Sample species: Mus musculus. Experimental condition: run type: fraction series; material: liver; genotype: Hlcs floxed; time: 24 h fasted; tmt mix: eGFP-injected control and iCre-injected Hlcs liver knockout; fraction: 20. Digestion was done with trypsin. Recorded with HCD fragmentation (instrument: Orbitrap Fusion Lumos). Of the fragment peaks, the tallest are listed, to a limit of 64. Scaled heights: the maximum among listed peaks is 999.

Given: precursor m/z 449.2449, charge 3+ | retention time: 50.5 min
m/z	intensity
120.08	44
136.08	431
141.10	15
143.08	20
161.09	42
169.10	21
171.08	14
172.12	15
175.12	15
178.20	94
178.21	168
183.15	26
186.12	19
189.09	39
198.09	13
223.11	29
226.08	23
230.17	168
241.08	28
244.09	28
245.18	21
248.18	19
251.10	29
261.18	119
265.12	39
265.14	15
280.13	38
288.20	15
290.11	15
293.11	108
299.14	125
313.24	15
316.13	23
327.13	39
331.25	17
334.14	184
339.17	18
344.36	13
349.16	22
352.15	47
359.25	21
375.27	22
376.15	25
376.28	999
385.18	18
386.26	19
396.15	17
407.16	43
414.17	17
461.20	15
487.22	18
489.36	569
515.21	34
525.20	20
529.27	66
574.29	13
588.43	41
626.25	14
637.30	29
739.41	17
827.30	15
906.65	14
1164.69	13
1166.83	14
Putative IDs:
1. TSYYENVIK(+229.16) | very strong, 99%
Modifications: a TMT 6/10/11-plex tag on K9 | Formula: C59[13C]4H97N12[15N]O19 | Monoisotopic mass: 1344.7128 Da | Matched intensity: 74% | Bonds covered: 6 of 8 | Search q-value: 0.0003
Assigned peaks: 376.28 [y1], 489.36 [y2], 136.08 [immonium Y], 334.14 [b3-H2O], 230.17 [whole tag], 299.14 [YY-CO internal], 293.11 [YE internal], 352.15 [b3], 407.16 [YEN internal], 161.09 [a2], 588.43 [y3], 189.09 [b2], 265.12 [YE-CO internal], 327.13 [YY internal], 515.21 [b4], 223.11 [SY-CO internal], 251.10 [SY internal], 244.09 [EN internal], 226.08 [EN-H2O internal], 359.25 [y1-NH3], 245.18 [y2++], 487.22 [a4], 414.17 [SYY internal], 396.15 [SYY-H2O internal], 171.08 [b2-H2O], 626.25 [b5-H2O]